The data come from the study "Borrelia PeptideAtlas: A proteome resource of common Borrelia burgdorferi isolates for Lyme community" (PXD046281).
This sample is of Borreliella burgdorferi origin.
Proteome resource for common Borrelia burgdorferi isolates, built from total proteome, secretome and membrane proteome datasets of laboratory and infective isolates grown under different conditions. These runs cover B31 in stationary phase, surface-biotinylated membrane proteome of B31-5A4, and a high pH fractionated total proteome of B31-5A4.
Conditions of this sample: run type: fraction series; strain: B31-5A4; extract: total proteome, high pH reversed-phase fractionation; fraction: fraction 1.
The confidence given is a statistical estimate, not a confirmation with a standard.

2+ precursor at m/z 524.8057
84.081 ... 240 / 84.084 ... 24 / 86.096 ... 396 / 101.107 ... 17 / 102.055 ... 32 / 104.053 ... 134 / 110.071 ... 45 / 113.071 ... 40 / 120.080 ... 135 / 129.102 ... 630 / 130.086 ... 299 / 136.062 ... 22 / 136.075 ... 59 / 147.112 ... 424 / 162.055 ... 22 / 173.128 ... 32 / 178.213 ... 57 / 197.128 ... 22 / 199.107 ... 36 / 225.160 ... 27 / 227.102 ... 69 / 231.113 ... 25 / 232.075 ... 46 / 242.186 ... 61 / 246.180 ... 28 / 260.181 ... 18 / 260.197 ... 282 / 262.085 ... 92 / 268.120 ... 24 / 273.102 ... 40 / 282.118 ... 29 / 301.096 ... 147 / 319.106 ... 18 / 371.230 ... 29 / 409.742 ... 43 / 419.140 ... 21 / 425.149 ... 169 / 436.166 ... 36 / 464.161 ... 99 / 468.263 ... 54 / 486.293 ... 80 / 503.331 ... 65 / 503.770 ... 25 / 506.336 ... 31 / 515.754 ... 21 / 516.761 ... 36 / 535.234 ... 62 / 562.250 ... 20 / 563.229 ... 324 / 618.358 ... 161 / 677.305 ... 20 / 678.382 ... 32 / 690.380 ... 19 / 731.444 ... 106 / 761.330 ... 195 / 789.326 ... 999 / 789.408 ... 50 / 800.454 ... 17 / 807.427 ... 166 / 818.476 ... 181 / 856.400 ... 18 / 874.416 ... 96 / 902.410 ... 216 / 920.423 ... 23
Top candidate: unassigned